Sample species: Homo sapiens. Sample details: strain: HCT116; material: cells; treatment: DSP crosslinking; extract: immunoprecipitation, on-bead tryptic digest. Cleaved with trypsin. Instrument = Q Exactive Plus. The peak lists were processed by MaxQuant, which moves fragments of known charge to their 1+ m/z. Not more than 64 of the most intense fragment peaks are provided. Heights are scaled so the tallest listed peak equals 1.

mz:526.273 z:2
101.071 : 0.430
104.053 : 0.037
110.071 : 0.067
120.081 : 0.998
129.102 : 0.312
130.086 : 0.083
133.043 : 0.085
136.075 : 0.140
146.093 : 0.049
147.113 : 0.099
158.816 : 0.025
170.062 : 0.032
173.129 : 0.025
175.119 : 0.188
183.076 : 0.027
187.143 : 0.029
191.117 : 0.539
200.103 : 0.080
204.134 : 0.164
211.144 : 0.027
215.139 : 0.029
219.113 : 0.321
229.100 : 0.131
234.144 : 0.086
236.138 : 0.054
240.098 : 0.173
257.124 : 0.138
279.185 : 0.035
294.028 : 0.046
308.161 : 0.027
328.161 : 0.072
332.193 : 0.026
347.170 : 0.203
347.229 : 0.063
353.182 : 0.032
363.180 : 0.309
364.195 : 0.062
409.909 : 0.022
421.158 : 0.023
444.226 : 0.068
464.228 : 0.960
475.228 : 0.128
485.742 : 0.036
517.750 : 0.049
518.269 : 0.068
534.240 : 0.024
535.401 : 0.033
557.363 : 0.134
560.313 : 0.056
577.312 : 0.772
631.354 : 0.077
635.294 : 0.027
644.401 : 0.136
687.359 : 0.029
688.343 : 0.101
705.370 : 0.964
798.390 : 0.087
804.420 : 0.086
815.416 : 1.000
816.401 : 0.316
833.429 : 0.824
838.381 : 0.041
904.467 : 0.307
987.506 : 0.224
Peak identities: 175.12 is y1 +R, 363.18 is y3 +GM, 464.23 is y4 +T, 577.31 is y5 +I, 705.37 is y6 +Q, 833.43 is y7 +Q, 904.47 is y8 +A, 219.11 is b2 +FA, 347.17 is b3 +Q, 475.23 is b4 +Q, 687.36 is y6-18, 688.34 is y6-17, 815.42 is y7-18, 816.40 is y7-17, 444.23 is y8-17^2, 191.12 is a2, 187.14 is int. IT-28, 200.10 is int. AQ, 215.14 is int. IT, 257.12 is int. QQ, 328.16 is int. AQQ, 101.07 is imm Q, 104.05 is imm M, 120.08 is imm F
Top candidate: FAQQITGMR
Match confidence: 0.99
Mods: none; Formula: C45H74N14O13S; Share of listed intensity explained: 75%; Bonds covered: 7 of 8; Protein match: Ras-related protein Rab-12 (RAB12, Q6IQ22); Observed mass: 1050.531 Da